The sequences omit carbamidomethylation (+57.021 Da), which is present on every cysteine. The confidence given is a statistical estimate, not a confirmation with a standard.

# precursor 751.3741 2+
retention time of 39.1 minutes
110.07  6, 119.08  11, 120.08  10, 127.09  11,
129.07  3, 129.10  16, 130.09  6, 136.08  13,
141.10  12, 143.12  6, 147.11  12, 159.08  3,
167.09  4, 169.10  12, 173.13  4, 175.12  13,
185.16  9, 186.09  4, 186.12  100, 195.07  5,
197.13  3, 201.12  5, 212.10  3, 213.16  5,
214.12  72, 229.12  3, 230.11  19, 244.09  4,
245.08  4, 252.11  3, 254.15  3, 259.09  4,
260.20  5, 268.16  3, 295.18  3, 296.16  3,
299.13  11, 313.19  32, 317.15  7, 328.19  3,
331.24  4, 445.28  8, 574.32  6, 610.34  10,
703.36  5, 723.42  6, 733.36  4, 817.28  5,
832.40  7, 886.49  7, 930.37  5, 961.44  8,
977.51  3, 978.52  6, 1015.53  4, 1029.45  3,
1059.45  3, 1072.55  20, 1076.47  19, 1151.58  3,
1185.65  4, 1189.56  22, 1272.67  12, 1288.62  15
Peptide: NVVLDEEEENAIK - secure, 99%
Modified residues: none
Mass error: +1.9 ppm
From protein: Obg-like ATPase homolog (PTTT1_LOCUS25621, A0A8J9T6V9)
Stretches of unproven order: N1-V2
Peak assignments:
129.10 → y1-H2O
130.09 → y1-NH3
147.11 → y1
185.16 → internal-VL-CO
186.09 → internal-NA
186.12 → a2
201.12 → internal-LD-CO
213.16 → internal-VL
214.12 → b2
229.12 → internal-LD
244.09 → internal-EN
245.08 → internal-DE
259.09 → internal-EE
260.20 → y2
295.18 → b3-H2O
296.16 → b3-NH3
313.19 → b3
328.19 → internal-VLD
331.24 → y3
445.28 → y4
574.32 → y5
703.36 → y6
832.40 → y7
961.44 → y8
1059.45 → y9-NH3
1076.47 → y9
1189.56 → y10
1288.62 → y11

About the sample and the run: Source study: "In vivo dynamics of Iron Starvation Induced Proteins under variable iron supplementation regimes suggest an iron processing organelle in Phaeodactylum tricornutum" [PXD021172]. Source species: Phaeodactylum tricornutum. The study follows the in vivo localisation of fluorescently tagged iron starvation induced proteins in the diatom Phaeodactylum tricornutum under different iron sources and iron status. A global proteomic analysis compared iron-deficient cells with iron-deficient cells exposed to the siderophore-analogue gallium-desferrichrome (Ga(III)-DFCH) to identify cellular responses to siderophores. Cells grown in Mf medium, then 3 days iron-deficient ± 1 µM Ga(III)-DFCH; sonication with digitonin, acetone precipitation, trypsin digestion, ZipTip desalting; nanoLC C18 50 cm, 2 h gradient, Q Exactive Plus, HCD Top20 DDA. Conditions of this sample: material: cells. The digest was prepared with trypsin. MS instrument: Q Exactive Plus.